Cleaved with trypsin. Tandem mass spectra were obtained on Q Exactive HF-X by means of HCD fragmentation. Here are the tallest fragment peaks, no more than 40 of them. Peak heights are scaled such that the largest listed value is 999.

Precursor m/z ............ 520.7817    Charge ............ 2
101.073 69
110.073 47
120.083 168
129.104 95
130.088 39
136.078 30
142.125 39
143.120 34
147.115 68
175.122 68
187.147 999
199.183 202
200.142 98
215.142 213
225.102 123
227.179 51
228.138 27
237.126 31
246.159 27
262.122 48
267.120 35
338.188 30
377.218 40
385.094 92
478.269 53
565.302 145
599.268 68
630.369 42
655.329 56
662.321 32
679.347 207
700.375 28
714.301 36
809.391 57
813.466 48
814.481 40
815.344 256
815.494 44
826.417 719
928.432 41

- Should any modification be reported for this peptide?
  No, none to report.

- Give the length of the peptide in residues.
  9 residues long.

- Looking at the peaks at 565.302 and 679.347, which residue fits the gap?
  A residue mass of 114.043, that of asparagine (N), matches the observed gap of 114.045.

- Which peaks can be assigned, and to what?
  175.122 → y1
377.218 → y3
478.269 → y4
565.302 → y5
679.347 → y6
826.417 → y7
215.142 → b2
662.321 → y6-NH3
809.391 → y7-NH3
187.147 → a2
262.122 → int(FN)
120.083 → imm. F

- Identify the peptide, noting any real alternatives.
  TIFNSTTTR
Chance of being right: 99%
Other contenders: nothing close

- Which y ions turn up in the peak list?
  y1, y3, y4, y5, y6 and y7.